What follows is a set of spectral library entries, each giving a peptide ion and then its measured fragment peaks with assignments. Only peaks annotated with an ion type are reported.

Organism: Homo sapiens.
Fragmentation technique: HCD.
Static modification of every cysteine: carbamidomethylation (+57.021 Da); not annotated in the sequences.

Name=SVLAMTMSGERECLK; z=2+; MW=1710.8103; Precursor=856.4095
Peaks
129.103/71 = y1-H2O+;130.086/17 = y1-NH3+;147.113/15 = y1+;159.112/70 = a2+;169.097/8 = b2-H2O+
185.128/10 = internal LA;185.164/16 = internal VL-CO;187.108/100 = b2+;213.160/31 = internal VL;260.197/7 = y2+
282.182/9 = b3-H2O+;300.192/90 = b3+;353.219/10 = b4-H2O+;371.229/43 = b4+;763.366/15 = y13++
891.432/16 = y7+;978.459/52 = y8+;1109.512/37 = y9+;1210.561/45 = y10+;1211.561/54 = y10+ M+1
1341.594/55 = y11+;1412.633/29 = y12+
$$$$
Certainty: 0.99

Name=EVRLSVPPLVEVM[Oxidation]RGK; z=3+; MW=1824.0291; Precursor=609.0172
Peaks
102.055/4 = a1+;129.102/5 = y1-H2O+;130.087/4 = y1-NH3+;147.113/8 = y1+;183.150/2 = internal PL-CO
201.124/3 = a2+;211.145/4 = internal PL;308.200/6 = internal PPL;382.230/2 = b7-H2O++;391.232/20 = b7++
417.734/3 = y7++;439.758/11 = b8++;443.277/2 = y4-CH4SO+;539.324/8 = y10-CH4SO++;571.325/19 = y10++
585.338/9 = b5+;606.340/14 = y5+;656.410/22 = a6+;666.399/6 = b6-H2O+;671.383/15 = y6-CH4SO+
684.406/100 = b6+;735.383/32 = y6+;770.455/15 = y7-CH4SO+;834.452/31 = y7+;883.537/7 = y8-CH4SO+
947.539/12 = y8+;980.594/12 = y9-CH4SO+;991.597/23 = b9+;1044.589/25 = y9+
$$$$
Certainty: 0.99